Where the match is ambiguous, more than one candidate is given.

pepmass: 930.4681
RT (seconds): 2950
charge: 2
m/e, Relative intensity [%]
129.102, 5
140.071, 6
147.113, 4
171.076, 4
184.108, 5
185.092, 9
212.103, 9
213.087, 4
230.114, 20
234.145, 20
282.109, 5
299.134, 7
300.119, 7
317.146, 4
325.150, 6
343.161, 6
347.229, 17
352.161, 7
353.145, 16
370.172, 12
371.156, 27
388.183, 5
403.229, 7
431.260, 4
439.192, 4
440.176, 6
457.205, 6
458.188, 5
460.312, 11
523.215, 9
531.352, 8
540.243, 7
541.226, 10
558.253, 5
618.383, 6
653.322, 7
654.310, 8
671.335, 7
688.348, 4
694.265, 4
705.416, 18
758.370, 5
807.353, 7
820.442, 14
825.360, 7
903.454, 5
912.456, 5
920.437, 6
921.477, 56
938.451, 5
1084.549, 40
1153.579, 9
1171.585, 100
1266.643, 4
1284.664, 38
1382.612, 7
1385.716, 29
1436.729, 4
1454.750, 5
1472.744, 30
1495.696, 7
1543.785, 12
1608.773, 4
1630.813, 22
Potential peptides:
1. QTSASTLSYTDSSALLSK	confident
Modifications: none | Elemental formula: C78H130N20O32 | Theoretical neutral mass: 1858.9160 Da | Share of listed intensity explained: 69% | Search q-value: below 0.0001 | Species: Sordaria macrospora | Measured neutral mass: 1858.922 Da | Cleavage: one end was not made by the enzyme | Order not fixed by the main ion series: Q1-T2, Y9-T10
What each peak is: {"y1 +K": 147.113, "y2 +S": 234.145, "y3 +L": 347.229, "y4 +L": 460.312, "y5 +A": 531.352, "y6 +S": 618.383, "y7 +S": 705.416, "y8 +D": 820.442, "y10 +YT": 1084.549, "y11 +S": 1171.585, "y12 +L": 1284.664, "y13 +T": 1385.716, "y14 +S": 1472.744, "y15 +A": 1543.785, "y16 +S": 1630.813, "b2 +QT": 230.114, "b3 +S": 317.146, "b4 +A": 388.183, "y1-H2O": 129.102, "y11-H2O": 1153.579, "y14-H2O": 1454.750, "b2-H2O": 212.103, "b2-NH3": 213.087, "b3-H2O": 299.134, "b3-NH3": 300.119, "b4-H2O": 370.172, "b4-NH3": 371.156, "b5-H2O": 457.205, "b5-NH3": 458.188, "b6-H2O": 558.253, "b7-H2O": 671.335, "b8-H2O": 758.370, "b14-H2O": 1382.612, "b15-H2O": 1495.696, "b16-H2O": 1608.773}

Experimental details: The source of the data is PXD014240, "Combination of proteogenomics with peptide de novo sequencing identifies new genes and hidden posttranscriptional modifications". This one is from Sordaria macrospora. Sample conditions: strain: R19027 (wild type); genotype: wild type; genome: PRJNA391581; material: mycelium; time: 7 days; medium: BMM liquid medium; method: trypsin digestion, pH 8. Digested with trypsin.